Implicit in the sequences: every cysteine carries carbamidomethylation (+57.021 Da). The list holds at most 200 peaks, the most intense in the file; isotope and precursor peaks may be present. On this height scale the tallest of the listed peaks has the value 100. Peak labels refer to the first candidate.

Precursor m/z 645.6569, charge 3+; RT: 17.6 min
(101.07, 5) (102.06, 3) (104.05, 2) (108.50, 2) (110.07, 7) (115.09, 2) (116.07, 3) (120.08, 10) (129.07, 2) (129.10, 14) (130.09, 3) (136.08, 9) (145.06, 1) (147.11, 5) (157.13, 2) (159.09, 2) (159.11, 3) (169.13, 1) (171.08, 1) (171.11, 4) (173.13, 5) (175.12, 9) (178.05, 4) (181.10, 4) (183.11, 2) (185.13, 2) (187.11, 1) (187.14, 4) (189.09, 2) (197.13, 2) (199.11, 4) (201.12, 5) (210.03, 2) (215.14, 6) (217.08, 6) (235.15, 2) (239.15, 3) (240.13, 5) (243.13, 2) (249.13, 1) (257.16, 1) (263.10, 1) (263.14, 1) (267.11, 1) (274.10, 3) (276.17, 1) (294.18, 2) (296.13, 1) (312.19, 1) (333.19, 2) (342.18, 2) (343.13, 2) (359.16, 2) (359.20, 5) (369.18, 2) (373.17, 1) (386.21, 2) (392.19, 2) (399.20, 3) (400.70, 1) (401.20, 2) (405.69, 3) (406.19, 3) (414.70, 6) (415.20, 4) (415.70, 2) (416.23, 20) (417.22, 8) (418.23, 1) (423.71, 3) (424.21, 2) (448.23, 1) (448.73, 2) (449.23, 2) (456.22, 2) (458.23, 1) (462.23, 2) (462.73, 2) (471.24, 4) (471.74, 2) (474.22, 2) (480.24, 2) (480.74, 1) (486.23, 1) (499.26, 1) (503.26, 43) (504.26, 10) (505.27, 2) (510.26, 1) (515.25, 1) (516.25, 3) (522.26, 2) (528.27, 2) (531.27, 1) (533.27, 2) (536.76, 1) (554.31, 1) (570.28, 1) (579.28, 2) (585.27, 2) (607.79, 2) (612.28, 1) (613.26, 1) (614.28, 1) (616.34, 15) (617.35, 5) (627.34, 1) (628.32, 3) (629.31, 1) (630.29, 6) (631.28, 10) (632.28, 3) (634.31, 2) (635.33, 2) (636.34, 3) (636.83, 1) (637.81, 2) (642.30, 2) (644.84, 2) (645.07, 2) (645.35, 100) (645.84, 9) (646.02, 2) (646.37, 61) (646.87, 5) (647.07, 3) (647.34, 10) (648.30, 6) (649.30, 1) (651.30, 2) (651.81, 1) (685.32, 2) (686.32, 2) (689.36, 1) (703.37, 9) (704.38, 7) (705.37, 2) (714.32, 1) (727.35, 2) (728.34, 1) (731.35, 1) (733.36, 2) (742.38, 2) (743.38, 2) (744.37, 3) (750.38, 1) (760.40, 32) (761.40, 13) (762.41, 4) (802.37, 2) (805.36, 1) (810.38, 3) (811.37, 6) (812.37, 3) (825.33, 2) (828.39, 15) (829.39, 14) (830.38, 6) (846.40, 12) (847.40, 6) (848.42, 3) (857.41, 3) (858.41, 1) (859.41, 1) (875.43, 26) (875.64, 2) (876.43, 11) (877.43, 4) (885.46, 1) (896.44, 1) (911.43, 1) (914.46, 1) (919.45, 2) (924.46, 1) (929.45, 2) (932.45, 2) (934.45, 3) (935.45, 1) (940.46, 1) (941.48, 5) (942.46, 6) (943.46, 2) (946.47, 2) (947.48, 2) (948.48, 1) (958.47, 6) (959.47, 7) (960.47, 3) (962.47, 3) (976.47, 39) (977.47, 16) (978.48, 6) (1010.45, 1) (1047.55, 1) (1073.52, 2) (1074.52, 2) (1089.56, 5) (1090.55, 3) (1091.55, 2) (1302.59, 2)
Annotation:
y_5: 503.26
y_10: 976.47
y_8: 760.40
y_9: 875.43
y_4: 416.23
y_10+i: 977.47
y_6: 616.34
b_7-H2O: 828.39
y_8+i: 761.40
b_7: 846.40
y_9+i: 876.43
imm F: 120.08
y_5+i: 504.26
b_5-NH3: 631.28
y_7: 703.37
y_1: 175.12
y_7+i: 704.38
b_5: 648.30
b_5-H2O: 630.29
b_7-H2O^2: 414.70
b_8-NH3: 942.46
y_10-H2O: 958.47
y_10+2i: 978.48
internal TI: 215.14
internal TD: 217.08
b_7+i: 847.40
internal SL-CO: 173.13
y_3: 359.20
b_2-NH3: 240.13
y_11: 1089.56
y_6+i: 617.35
b_8-H2O: 941.48
a_1: 101.07
internal SL: 201.12
b_7-H2O^2+i: 415.20
b_8-H2O^2: 471.24
internal PT-H2O: 181.10
internal PT-CO: 171.11
y_9+2i: 877.43
internal PT: 199.11
internal TI-CO: 187.14
y_8+2i: 762.41
internal TDG: 274.10
y_9-H2O: 857.41
b_2-H2O: 239.15
b_5-NH3+i: 632.28
b_4-NH3: 516.25
b_7^2: 423.71
imm E: 102.06
y_4-NH3: 399.20
y_11+i: 1090.55
b_8^2: 480.24
internal PTI-H2O: 294.18
internal TD-CO: 189.09
b_9-NH3^2: 522.26
y_3-NH3: 342.18
b_3: 386.21
b_4: 533.27
y_8-H2O: 742.38
b_10-H2O^2: 579.28
b_8-H2O^2+i: 471.74
internal TI-H2O: 197.13
y_8-H2O+i: 743.38
b_12-H2O^2: 651.30
b_7-H2O^2+2i: 415.70
b_7^2+i: 424.21
y_5+2i: 505.27
internal PTITD: 528.27
internal SL-H2O: 183.11
b_12-NH3: 1302.59
b_11-H2O^2: 607.79
b_3-NH3: 369.18
y_11+2i: 1091.55
y_13-H2O^2: 635.33
internal PTI: 312.19
internal DGSL: 373.17
b_5+i: 649.30
b_2: 257.16
internal GS: 145.06
b_6-NH3: 728.34
y_5-NH3: 486.23
y_11-NH3^2: 536.76
b_8^2+i: 480.74
y_9-H2O+i: 858.41
internal FD: 263.10
Leading candidate: QKEFDPTITDGSLSGPSR
How sure: 99%
Other contenders: none close
Modified residues: none; Theoretical neutral mass: 1933.9381 Da; Error: +5.5 ppm; Share of listed intensity explained: 53%; Bond coverage: 14 of 17; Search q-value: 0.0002; From protein: Caldesmon 1 (Cald1, E9QA15); Protein's organism: Mus musculus; Observed mass: 1933.949 Da

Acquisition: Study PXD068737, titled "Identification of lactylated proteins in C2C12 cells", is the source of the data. Material from Mus musculus was analysed. Experimental condition: strain: C2C12; material: cells; treatment: lactate; dose: 50 mM; extract: anti-lactyl-lysine immunoprecipitation. Cleaved with trypsin. The instrument in this experiment was Orbitrap Exploris 480; ions were fragmented by HCD.